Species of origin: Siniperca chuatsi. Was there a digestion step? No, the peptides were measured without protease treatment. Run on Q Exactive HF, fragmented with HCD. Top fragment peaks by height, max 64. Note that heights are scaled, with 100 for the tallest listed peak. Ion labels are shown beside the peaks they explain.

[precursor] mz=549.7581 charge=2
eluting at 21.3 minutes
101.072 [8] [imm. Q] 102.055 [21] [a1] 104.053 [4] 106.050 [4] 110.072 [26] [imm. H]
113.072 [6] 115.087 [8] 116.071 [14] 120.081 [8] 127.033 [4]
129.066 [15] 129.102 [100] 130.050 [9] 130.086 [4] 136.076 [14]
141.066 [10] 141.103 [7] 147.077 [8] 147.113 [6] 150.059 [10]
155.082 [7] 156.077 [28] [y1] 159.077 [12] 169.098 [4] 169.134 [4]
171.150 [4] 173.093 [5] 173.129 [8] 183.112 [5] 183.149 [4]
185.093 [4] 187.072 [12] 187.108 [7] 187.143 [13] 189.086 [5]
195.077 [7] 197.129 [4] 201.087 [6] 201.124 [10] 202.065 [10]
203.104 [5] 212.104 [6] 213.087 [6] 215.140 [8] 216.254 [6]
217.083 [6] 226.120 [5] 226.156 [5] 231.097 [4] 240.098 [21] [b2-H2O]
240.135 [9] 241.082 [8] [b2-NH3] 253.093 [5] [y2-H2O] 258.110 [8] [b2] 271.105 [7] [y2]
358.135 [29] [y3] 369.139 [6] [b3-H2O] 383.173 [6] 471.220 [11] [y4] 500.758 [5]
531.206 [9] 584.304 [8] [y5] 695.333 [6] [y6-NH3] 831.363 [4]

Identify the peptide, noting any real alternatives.
EQEQLISDH - 0.99